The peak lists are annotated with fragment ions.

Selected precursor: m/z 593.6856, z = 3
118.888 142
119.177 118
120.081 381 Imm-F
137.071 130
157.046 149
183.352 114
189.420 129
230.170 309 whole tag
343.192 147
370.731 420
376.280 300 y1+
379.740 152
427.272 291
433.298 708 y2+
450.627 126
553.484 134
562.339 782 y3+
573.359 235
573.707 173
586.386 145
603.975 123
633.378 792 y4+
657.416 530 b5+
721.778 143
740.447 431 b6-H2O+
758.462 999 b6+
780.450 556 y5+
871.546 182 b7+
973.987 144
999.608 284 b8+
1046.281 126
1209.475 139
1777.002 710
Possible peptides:
1. (tmt)-AITAATLQFAEGK(tmt): 99%
Chemical formula: C75[13C]8H137N17[15N]2O23; Calculated monoisotopic mass: 1778.0344 Da; Error: +0.3 ppm; Bond coverage: 8 of 12; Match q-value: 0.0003; Taxon: Mus musculus; Order not shown by the fragments: A1-A5

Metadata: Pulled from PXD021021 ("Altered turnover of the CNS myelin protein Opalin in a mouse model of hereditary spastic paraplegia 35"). Sample origin: Mus musculus. Recorded for this sample: material: brain myelin; mixed conditions: wild type and FA2H knockout at 6, 13 and 17 months. Proteolysis: trypsin. The instrument was LTQ Orbitrap Velos. Note that fragments of known charge are reported as if singly charged.